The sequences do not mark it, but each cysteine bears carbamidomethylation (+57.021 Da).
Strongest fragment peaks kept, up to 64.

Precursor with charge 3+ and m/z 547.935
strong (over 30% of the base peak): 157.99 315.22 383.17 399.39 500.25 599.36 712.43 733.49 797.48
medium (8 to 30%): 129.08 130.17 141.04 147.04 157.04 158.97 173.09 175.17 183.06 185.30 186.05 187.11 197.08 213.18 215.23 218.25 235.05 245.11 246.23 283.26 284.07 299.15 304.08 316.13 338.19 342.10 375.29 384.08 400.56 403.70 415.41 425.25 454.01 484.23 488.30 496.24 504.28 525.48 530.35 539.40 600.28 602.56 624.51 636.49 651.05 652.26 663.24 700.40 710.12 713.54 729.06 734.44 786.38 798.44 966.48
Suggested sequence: NADENTTVPGLM(+15.99)HVK
Match confidence: firm, 99%
Mods: oxidation on M12 | Formula: C68H112N20O25S | Protein: Inositol-3-phosphate synthase (ino1, A0R7G6) | Location: 31-45 | Taxon: Mycolicibacterium smegmatis | Order not shown by the fragments: N1-A2, D3-V8, H13-V14
Interpreted peaks: 129.08 is y1-H2O, 147.04 is y1, 157.99 is a2, 186.05 is b2, 284.07 is b3-NH3, 383.17 is y3, 384.08 is y3 isotope, 399.39 is y7^2, 500.25 is b10^2, 530.35 is y4, 700.40 is y6, 729.06 is y13^2, 797.48 is y7, 798.44 is y7 isotope

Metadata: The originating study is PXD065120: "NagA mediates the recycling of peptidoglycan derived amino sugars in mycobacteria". Biological source: Mycolicibacterium smegmatis. Recorded for this sample: material: whole cells; medium: Middlebrook 7H9; time: mid-exponential phase (OD600 0.8); genotype: nagA deletion mutant. The digestion used trypsin. For these measurements the instrument was Orbitrap Fusion. Fragment masses are of low resolution, good to about 0.5 m/z.